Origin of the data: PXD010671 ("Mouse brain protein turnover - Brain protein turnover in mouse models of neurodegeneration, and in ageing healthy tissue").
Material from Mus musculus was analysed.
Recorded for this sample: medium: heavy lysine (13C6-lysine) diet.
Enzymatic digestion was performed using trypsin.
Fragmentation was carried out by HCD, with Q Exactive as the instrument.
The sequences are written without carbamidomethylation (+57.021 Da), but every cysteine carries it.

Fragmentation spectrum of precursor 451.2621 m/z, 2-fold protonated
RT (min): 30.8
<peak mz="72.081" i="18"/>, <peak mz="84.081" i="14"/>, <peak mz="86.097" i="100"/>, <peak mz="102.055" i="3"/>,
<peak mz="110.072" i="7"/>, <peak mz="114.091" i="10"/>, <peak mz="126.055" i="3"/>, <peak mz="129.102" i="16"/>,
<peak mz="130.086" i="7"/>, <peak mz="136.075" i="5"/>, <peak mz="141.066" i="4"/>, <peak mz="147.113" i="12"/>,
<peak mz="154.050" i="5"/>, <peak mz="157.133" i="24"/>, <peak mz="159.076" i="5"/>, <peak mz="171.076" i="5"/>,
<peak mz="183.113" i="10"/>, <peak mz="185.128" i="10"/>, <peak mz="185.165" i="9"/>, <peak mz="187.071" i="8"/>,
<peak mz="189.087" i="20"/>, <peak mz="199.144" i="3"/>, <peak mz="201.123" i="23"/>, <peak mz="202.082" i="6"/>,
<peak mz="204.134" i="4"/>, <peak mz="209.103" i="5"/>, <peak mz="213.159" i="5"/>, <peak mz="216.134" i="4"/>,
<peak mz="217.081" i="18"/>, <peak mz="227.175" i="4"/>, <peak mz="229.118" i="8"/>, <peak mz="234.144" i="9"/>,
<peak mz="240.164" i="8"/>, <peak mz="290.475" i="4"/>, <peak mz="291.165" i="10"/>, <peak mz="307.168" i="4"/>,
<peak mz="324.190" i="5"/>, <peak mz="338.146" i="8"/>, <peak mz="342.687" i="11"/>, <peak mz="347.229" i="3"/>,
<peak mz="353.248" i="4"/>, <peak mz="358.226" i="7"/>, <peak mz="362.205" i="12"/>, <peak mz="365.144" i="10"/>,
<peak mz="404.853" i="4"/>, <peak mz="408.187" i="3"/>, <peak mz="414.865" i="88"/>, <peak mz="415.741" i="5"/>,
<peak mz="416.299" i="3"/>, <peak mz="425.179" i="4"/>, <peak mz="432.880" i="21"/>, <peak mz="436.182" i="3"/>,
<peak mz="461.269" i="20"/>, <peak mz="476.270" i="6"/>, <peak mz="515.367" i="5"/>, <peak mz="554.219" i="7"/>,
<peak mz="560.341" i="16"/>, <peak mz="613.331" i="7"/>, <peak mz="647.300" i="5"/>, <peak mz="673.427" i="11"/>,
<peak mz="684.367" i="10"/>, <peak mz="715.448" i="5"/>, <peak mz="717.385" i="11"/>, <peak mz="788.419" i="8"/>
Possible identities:
  ADAEVLRK [doubtful]
  LASNYISK[+6.0201] [doubtful]
Peak assignments, assuming the first: 86.097 is Imm-L/I; 72.081 is Imm-V; 129.102 is y1-H2O; 84.081 is Imm-K-NH3; 147.113 is y1; 187.071 is b2; 358.226 is y6++; 130.086 is y1-NH3; 415.741 is y7++; 515.367 is y4; 715.448 is y6; 159.076 is a2; 102.055 is Imm-E; 416.299 is y3